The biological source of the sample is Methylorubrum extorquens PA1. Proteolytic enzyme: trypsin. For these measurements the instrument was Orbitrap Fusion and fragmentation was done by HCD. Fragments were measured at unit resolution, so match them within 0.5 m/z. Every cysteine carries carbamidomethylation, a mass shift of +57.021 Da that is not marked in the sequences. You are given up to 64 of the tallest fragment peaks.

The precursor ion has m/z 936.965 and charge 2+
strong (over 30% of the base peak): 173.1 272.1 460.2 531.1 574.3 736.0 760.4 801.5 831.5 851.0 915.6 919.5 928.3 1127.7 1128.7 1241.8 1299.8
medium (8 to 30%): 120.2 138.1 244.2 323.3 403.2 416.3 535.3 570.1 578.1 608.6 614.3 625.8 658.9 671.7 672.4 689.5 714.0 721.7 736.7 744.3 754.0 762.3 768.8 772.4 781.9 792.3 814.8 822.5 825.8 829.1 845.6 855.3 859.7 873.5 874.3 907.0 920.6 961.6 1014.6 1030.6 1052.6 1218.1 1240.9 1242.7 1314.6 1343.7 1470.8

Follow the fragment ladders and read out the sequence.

Neutral precursor mass: 1871.915 Da, from m/z 936.965 at charge 2+.

y series, read from the C-terminus, beginning at water plus a proton (19.018):
y(n) 416.3: +397.3 = a gap of unknown composition
y(n) 574.3: +158.0 = a mass that would fit A + S, or G + T
y(n) 689.5: +115.2 = D
y(n) 760.4: +70.9 = A
y(n) 831.5: +71.1 = A
y(n) 1030.6: +199.1 = a mass that would fit A + K/Q
y(n) 1127.7: +97.1 = P
y(n) 1241.8: +114.1 = N
y(n) 1470.8: +229.0 = a mass that would fit D + N, or K/Q + T
Last y ion to MH+: 402.1 = a gap of unknown composition

b ladder, starting at 1.007 for a proton, read from the N-terminus:
b(n) 173.1: +172.1 = a mass that would fit A + T, or D + G
b(n) 272.1: +99.0 = V
b(n) 403.2: +131.1 = M
b(n) 460.2: +57.0 = G
b(n) 531.1: +70.9 = A
b(n) 1299.8: +768.7 = a gap of unknown composition

The complement of y 1241.8 lies 101.0 from b 531.1: T

Partial sequence: [172.1]VMGATNP[199.1]AAD[158.0][397.3].

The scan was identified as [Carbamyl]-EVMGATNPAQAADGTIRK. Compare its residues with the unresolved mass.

[Carbamyl]-E accounts for the 172.1 gap (calc. 172.048).
AQ accounts for the 199.1 gap (calc. 199.096).
GT accounts for the 158.0 gap (calc. 158.069).
IRK accounts for the 397.3 gap (calc. 397.280).
Peptide mass: 1871.916 Da (calculated).

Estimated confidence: 0.90
Ion assignments:
173.1	b1
244.2	a2
272.1	b2
403.2	b3
416.3	y3
460.2	b4
531.1	b5
574.3	y5
614.3	b6-H2O
689.5	y6
736.0	y15²⁺
760.4	y7
801.5	y16²⁺
831.5	y8
851.0	y17²⁺
928.3	p-H2O²⁺
1030.6	y10
1127.7	y11
1128.7	y11 M+1
1241.8	y12
1242.7	y12 M+1
1299.8	b13
1470.8	y15